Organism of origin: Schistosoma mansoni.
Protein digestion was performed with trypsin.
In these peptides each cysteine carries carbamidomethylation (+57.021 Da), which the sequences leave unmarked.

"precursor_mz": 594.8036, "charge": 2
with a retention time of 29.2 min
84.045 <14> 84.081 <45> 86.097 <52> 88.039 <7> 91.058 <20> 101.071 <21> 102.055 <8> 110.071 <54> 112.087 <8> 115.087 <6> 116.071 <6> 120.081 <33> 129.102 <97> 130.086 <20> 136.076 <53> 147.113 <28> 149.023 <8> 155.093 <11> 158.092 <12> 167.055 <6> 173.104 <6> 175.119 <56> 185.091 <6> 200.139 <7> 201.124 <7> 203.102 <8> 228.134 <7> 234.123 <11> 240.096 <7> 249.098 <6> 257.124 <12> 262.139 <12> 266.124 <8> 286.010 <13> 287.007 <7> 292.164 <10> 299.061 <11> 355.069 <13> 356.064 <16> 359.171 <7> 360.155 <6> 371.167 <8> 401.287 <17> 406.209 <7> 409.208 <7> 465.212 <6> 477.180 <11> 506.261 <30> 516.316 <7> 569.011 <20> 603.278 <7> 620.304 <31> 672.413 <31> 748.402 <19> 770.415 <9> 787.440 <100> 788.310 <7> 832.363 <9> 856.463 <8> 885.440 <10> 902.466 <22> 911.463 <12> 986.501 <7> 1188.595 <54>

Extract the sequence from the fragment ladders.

A neutral mass of 1187.593 Da follows from the precursor at m/z 594.8036 with charge 2+.

y fragments, read from the C-terminus, starting with one water and one proton (19.018):
y1 175.119: +156.101 = R
y3 401.287: +226.168 = a mass that would fit L/I + L/I
y4 516.316: +115.029 = D
y5 672.413: +156.097 = R
y6 787.440: +115.027 = D
y7 902.466: +115.026 = a mass that would fit D
What remains between the final y ion and the whole peptide (MH+)? 286.13 = an unassigned stretch

Combined: {286.13}{115.026}DRD{226.168}R. These steps give only the mass of each gap.

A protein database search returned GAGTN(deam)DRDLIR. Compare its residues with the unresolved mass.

286.13 = GAGT (calculated 286.128)
115.026 = N(deam) (calculated 115.027)
226.168 = LI (calculated 226.168)
Peptide mass: 1187.589 Da (calculated).

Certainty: high
Annotated peaks: y1 175.119 | y3 401.287 | y4 516.316 | y5 672.413 | y6 787.440 | y7 902.466 | b8 788.310 | y6-NH3 770.415 | y7-NH3 885.440 | a2 101.071 | a3 158.092 | precursor 1188.595 | imm. L/I 86.097 | imm. D 88.039 | imm. R-NH3 112.087